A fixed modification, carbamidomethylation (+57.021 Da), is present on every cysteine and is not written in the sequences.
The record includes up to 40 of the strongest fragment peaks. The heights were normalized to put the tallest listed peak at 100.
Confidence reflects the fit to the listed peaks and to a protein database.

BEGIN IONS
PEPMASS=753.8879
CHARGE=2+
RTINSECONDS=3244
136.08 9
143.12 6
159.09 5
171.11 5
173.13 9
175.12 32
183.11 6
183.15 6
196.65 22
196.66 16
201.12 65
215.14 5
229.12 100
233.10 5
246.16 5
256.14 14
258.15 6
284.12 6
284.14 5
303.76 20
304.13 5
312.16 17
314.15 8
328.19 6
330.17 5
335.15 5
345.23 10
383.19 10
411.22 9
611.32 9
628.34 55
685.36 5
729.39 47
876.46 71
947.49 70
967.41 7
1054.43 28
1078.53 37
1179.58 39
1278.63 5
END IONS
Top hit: VEVTMAFTPGEVAR
ID confidence: 99%
Could also be: none
Formula: C66H107N17O21S
Monoisotopic mass: 1505.7548 Da
Precursor error: +4.3 ppm
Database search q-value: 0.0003
Precursor neutral mass: 1505.761 Da
Peak identities: 143.12 internal VA-CO | 171.11 internal VA | 175.12 y1 | 201.12 a2 | 229.12 b2 | 233.10 internal TM | 246.16 y2 | 284.12 internal PGE | 304.13 internal TMA | 312.16 internal EVT-H2O | 328.19 b3 | 330.17 internal EVT | 345.23 y3 | 383.19 internal PGEV | 411.22 b4-H2O | 611.32 y6-NH3 | 628.34 y6 | 729.39 y7 | 876.46 y8 | 947.49 y9 | 1078.53 y10 | 1179.58 y11

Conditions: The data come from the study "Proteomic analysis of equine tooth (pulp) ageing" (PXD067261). Sample origin: Equus caballus. Recorded for this sample: material: dental pulp of cheek tooth; extract: guanidine hydrochloride extract. Protein cleavage by trypsin. Instrument used: Q Exactive HF.